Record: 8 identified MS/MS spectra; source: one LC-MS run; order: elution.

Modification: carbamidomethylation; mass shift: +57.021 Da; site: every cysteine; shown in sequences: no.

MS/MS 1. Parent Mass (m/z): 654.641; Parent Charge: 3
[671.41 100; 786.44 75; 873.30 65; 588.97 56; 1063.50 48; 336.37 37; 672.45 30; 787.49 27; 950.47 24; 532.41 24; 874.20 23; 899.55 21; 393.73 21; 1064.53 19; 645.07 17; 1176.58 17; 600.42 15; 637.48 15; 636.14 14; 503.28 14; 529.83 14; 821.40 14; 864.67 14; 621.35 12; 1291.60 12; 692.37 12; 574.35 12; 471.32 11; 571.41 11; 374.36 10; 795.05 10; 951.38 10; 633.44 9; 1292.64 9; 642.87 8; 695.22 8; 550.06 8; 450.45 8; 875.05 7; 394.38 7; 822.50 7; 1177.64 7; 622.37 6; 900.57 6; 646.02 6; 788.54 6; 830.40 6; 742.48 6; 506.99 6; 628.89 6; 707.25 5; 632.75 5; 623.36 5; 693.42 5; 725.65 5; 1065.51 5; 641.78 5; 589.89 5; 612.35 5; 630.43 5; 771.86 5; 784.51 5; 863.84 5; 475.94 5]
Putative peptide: AYADEAAEELLDPAEAQR
ID confidence: confident, 99%
Explained peaks: 336.37 -> y6^2+; 374.36 -> y3; 393.73 -> y7^2+; 450.45 -> y8^2+; 475.94 -> b9^2+; 503.28 -> y4; 506.99 -> y9^2+; 532.41 -> b10^2+; 571.41 -> y10^2+; 574.35 -> y5; 588.97 -> b11^2+; 621.35 -> b6; 622.37 -> b6 isotope; 636.14 -> y11^2+; 637.48 -> b12-H2O^2+; 671.41 -> y6; 672.45 -> y6 isotope; 692.37 -> b7; 693.42 -> b7 isotope; 695.22 -> b13^2+; 786.44 -> y7; 787.49 -> y7 isotope; 795.05 -> b15^2+; 821.40 -> b8; 822.50 -> b8 isotope; 830.40 -> b16^2+; 864.67 -> y16^2+; 899.55 -> y8; 900.57 -> y8 isotope; 950.47 -> b9; 951.38 -> b9 isotope; 1063.50 -> b10; 1064.53 -> b10 isotope; 1176.58 -> b11; 1177.64 -> b11 isotope; 1291.60 -> b12; 1292.64 -> b12 isotope

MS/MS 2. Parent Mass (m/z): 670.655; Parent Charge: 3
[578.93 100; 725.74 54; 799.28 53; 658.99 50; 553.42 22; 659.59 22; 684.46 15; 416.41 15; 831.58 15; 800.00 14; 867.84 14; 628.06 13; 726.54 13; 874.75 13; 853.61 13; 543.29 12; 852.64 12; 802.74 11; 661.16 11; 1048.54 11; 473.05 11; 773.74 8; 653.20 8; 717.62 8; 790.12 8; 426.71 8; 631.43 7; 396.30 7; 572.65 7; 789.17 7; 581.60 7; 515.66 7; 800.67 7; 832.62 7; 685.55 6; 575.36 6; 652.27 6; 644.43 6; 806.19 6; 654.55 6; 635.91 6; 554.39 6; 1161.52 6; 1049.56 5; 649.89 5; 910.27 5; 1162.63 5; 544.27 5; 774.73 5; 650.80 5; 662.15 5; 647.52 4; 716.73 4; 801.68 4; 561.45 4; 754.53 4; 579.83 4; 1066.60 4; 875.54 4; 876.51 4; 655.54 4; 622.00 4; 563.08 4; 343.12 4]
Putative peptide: EFHFTSSTEIFMHQLR
ID confidence: confident, 99%
Explained peaks: 396.30 -> b3-H2O; 416.41 -> y3; 473.05 -> y7^2+; 543.29 -> b4-H2O; 544.27 -> b4-H2O isotope; 553.42 -> y4; 554.39 -> y4 isotope; 561.45 -> b4; 578.93 -> y14^3+; 628.06 -> y15^3+; 631.43 -> y10^2+; 644.43 -> b5-H2O; 684.46 -> y5; 685.55 -> y5 isotope; 725.74 -> y12^2+; 799.28 -> y13^2+; 831.58 -> y6; 832.62 -> y6 isotope; 867.84 -> y14^2+; 1048.54 -> b9-H2O; 1049.56 -> b9-H2O isotope; 1066.60 -> b9

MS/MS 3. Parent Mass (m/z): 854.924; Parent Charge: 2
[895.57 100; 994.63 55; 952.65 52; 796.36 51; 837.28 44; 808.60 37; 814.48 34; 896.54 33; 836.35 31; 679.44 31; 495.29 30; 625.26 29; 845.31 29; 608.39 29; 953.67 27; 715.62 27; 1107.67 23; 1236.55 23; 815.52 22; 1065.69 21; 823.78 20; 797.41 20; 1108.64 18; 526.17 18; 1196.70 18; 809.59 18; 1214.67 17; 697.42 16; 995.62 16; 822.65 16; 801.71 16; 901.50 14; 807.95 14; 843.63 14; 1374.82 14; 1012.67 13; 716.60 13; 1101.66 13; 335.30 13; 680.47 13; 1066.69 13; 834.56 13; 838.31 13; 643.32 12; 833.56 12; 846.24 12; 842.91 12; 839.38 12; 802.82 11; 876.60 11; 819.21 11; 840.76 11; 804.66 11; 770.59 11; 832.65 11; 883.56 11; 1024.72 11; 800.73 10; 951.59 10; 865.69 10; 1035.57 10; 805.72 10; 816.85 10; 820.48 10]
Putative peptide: GSAGSLELVSEALCSTK
ID confidence: confident, 99%
Explained peaks: 335.30 -> y3; 495.29 -> y4; 608.39 -> y5; 679.44 -> y6; 680.47 -> y6 isotope; 697.42 -> b8-H2O; 808.60 -> y7; 809.59 -> y7 isotope; 814.48 -> b9; 815.52 -> b9 isotope; 883.56 -> b10-H2O; 895.57 -> y8; 896.54 -> y8 isotope; 901.50 -> b10; 994.63 -> y9; 995.62 -> y9 isotope; 1012.67 -> b11-H2O; 1101.66 -> b12; 1107.67 -> y10; 1108.64 -> y10 isotope; 1196.70 -> b13-H2O; 1214.67 -> b13; 1374.82 -> b14

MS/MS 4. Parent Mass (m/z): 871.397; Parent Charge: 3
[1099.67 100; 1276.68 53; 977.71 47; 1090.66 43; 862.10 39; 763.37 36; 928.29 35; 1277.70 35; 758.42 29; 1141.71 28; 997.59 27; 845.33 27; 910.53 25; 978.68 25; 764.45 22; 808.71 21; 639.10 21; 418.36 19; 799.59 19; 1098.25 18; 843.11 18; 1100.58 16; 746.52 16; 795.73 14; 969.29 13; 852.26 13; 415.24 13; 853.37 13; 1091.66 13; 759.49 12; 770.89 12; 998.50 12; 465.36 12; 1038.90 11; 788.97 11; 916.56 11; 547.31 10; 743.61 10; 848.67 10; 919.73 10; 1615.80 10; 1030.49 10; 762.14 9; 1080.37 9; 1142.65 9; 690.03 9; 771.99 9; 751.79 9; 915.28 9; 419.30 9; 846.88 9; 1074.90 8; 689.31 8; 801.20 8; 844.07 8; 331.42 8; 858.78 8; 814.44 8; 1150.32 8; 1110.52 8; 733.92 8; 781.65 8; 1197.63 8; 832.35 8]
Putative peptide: DLWPM[Oxidation]VSPEDTQSLSFSEESPSK
ID confidence: confident, 99%
Explained peaks: 331.42 -> y3; 415.24 -> b3; 418.36 -> y4; 547.31 -> y5; 751.79 -> b13^2+; 758.42 -> b6; 759.49 -> b6 isotope; 763.37 -> y7; 764.45 -> y7 isotope; 799.59 -> b14-H2O^2+; 808.71 -> b14^2+; 843.11 -> b15-H2O^2+; 845.33 -> b7; 852.26 -> b15^2+; 910.53 -> y8; 916.56 -> b16-H2O^2+; 928.29 -> y17^2+; 977.71 -> y18^2+; 997.59 -> y9; 998.50 -> y9 isotope; 1090.66 -> y20-H2O^2+; 1098.25 -> b19^2+; 1099.67 -> y20^2+; 1110.52 -> y10; 1141.71 -> b20^2+; 1197.63 -> y11; 1615.80 -> b14

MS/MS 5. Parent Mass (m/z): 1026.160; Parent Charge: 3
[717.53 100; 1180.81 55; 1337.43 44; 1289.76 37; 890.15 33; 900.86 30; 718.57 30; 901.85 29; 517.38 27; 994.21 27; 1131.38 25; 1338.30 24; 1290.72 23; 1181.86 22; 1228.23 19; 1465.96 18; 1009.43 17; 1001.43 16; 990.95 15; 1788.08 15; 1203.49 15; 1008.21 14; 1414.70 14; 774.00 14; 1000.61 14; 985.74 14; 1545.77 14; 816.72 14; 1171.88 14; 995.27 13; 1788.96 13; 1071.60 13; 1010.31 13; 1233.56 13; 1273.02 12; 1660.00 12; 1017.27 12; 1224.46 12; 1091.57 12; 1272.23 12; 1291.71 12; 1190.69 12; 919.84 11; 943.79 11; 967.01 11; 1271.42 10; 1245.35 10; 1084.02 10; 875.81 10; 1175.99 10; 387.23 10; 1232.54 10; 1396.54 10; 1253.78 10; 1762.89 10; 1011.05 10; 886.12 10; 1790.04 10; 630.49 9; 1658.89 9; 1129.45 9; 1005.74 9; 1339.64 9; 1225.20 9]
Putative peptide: SQAIVNQNSETELMLEGDDDAVSLLQEK
ID confidence: probable, 90%
Explained peaks: 387.23 -> y3-NH3; 517.38 -> y4; 630.49 -> y5; 717.53 -> y6; 718.57 -> y6 isotope; 816.72 -> y7; 1071.60 -> b10; 1131.38 -> b21^2+; 1180.81 -> b22^2+; 1232.54 -> y22^2+ or y11; 1289.76 -> y12; 1290.72 -> y12 isotope; 1337.43 -> b25^2+; 1414.70 -> b13; 1465.96 -> b27^2+; 1545.77 -> b14; 1658.89 -> b15; 1788.08 -> b16; 1788.96 -> b16 isotope

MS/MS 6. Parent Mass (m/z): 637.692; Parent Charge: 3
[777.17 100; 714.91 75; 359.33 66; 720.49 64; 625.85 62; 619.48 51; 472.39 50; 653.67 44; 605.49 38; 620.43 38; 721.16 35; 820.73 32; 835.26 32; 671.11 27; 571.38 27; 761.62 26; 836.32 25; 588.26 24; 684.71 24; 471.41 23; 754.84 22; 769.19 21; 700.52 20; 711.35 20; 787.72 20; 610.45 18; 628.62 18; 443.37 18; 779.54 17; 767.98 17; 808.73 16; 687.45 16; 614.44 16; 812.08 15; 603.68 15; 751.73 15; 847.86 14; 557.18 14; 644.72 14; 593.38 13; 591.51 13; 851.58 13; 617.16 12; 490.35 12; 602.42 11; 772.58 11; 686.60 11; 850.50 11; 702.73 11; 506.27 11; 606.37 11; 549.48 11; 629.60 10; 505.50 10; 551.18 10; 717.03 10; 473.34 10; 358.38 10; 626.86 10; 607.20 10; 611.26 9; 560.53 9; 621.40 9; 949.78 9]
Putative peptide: ELFTDPGPAISVLVLSPR
ID confidence: probable, 90%
Explained peaks: 359.33 -> y3; 472.39 -> y4; 571.38 -> y5; 614.44 -> b12^2+; 653.67 -> y13^2+; 671.11 -> b13^2+; 684.71 -> y6; 720.49 -> b14^2+; 761.62 -> y15^2+; 777.17 -> b15^2+; 820.73 -> b16^2+; 835.26 -> y16^2+

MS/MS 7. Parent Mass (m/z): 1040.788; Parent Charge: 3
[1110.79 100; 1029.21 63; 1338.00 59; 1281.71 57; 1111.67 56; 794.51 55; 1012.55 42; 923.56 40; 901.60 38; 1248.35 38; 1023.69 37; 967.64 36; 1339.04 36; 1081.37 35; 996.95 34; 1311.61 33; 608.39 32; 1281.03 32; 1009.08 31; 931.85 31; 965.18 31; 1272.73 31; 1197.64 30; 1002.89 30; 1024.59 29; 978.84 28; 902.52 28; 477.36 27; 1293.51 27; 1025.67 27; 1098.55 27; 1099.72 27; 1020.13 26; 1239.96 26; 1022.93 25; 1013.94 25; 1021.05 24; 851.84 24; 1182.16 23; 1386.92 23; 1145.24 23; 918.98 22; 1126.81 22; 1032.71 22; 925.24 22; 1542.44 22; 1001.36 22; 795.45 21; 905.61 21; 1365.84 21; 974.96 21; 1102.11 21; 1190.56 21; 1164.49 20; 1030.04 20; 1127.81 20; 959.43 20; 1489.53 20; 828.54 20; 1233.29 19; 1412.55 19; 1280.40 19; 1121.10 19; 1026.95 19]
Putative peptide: GM[Oxidation]LENPNEPVSDLSYFDCIESVMENSK
ID confidence: probable, 90%
Explained peaks: 477.36 -> y4; 608.39 -> y5; 794.51 -> y7; 795.45 -> y7 isotope; 901.60 -> b8; 902.52 -> b8 isotope; 905.61 -> b16^2+ or y8-H2O; 923.56 -> y8; 1012.55 -> y17^2+; 1110.79 -> y19^2+; 1248.35 -> b22-H2O^2+; 1281.03 -> y22^2+; 1311.61 -> y11; 1338.00 -> y23^2+

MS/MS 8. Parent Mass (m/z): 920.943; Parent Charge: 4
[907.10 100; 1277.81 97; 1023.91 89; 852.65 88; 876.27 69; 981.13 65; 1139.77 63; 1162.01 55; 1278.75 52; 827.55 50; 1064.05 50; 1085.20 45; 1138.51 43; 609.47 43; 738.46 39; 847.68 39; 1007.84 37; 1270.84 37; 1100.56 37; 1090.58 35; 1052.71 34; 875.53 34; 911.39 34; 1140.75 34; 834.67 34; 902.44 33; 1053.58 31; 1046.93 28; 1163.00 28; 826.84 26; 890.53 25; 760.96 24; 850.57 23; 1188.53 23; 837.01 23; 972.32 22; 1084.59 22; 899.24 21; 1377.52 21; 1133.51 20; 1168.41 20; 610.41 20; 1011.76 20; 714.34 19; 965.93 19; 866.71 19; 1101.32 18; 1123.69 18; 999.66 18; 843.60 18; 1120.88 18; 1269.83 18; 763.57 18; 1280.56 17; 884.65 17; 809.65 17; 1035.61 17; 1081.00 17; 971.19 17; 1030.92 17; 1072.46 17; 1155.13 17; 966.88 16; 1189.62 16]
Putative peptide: LWAETLLPEDCLLGEQICETTTSSVASNLSSAGK
ID confidence: probable, 90%
Explained peaks: 714.34 -> b6; 763.57 -> y8; 827.55 -> b7; 834.67 -> y9; 850.57 -> y17^2+; 907.10 -> y18^2+; 971.19 -> y19^2+; 1035.61 -> y20^2+ or b9-H2O; 1064.05 -> y21^2+; 1120.88 -> y22^2+

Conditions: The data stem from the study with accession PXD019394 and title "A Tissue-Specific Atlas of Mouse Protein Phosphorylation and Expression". Sample source (organism): Mus musculus. Sample details: run type: fraction series; material: brain; extract: whole proteome, in-gel tryptic digest; fraction: 2. Digested with trypsin. Which instrument and fragmentation? LTQ Orbitrap and CID. The fragment scans are low resolution (about ±0.5 m/z).